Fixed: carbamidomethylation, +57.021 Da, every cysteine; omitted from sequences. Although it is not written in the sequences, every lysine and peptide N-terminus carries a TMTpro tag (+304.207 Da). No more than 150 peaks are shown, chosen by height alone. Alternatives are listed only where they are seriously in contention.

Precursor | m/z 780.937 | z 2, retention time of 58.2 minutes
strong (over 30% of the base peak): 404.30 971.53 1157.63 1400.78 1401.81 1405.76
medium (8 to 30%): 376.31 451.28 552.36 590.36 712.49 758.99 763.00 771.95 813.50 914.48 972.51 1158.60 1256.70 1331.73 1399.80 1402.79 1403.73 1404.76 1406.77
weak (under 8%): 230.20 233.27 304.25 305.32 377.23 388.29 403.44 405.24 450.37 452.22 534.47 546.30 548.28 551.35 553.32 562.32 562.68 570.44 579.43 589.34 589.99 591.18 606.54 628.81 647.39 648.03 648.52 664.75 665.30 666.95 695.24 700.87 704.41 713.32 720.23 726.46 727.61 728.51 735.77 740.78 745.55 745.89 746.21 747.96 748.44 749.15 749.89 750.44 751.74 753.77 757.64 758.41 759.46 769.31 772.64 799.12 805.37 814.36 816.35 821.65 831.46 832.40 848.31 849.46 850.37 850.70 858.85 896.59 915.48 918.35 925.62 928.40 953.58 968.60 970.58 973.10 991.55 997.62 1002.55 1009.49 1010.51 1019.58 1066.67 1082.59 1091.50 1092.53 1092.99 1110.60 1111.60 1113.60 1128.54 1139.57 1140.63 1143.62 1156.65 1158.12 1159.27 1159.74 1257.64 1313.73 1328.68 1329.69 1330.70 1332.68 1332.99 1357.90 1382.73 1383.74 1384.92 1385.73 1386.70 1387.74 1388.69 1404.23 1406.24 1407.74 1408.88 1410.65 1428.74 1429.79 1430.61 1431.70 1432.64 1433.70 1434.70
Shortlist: {"VWGTTCTK": 0.99}
Mods: only the fixed ones | Calculated mass: 1559.8627 Da | Matched intensity: 46% | Cleavages seen: 7 of 7 | Protein match: Bifunctional 3'-phosphoadenosine 5'-phosphosulfate synthase 2 (PAPSS2, O95340) | Taxon: Homo sapiens | Stretches of unproven order: none
What each peak is: 376.31 (a1), 404.30 (b1), 405.24 (b1+i), 451.28 (y1), 452.22 (y1+i), 552.36 (y2), 553.32 (y2+i), 562.32 (a2), 579.43 (y7²⁺), 590.36 (b2), 591.18 (b2+i), 647.39 (b3), 712.49 (y3), 713.32 (y3+i), 748.44 (b4), 771.95 (precursor-H2O²⁺), 813.50 (y4), 814.36 (y4+i), 849.46 (b5), 850.37 (b5+i), 914.48 (y5), 915.48 (y5+i), 971.53 (y6), 972.51 (y6+i), 1009.49 (b6), 1010.51 (b6+i), 1092.53 (b7-H2O), 1110.60 (b7), 1111.60 (b7+i), 1139.57 (y7-H2O), 1157.63 (y7)

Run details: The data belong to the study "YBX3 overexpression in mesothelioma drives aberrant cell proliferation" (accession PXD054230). Sample species: Homo sapiens. Experimental condition: material: cultured cells; mixed conditions: mesothelioma patient-derived cell lines 7T, 8T, 13T and healthy primary control cells. Enzyme: trypsin. Run on Orbitrap Fusion Lumos, fragmented with CID. Fragment masses are of low resolution, good to about 0.5 m/z.